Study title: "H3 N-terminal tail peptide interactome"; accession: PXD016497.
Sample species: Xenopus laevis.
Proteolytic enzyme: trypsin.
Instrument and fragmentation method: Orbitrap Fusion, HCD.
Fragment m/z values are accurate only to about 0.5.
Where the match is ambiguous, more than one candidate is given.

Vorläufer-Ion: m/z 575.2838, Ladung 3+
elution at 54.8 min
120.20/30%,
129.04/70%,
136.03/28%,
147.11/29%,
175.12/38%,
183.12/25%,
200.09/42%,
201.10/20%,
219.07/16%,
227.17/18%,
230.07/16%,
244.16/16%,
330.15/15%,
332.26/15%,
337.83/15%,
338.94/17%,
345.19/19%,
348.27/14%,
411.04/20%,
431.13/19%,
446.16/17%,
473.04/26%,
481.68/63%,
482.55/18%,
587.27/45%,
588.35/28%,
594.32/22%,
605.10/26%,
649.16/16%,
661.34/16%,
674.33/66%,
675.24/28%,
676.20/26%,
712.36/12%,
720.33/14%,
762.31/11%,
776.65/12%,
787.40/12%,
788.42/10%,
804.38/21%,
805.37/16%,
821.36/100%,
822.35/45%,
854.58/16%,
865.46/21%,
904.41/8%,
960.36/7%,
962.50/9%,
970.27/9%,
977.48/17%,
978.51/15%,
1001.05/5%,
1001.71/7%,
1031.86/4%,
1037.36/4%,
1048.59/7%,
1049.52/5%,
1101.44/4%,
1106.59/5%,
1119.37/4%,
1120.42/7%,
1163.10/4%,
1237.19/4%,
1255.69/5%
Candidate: AQEEFAAGVFSNQAVR [near certain, 99%]
Modified residues: none; Mass error: -1.7 ppm; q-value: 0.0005; Taxon: Xenopus laevis; Residues the ladder does not order: A1-Q2, E3-F5, G8-V9, N12-Q13, A14-V15
Assigned peaks:
y7: 821.36
y6: 674.33
y5: 587.27
y7 isotope: 822.35
b2: 200.09
y1: 175.12
y6 isotope: 675.24
b5: 605.10
b2-NH3: 183.12
b8 or y7-NH3: 804.38
y3: 345.19
y9: 977.48
y6++: 337.83
b11-NH3: 1120.42
y10: 1048.59
y9-NH3: 960.36
y10 isotope: 1049.52
y11-H2O: 1101.44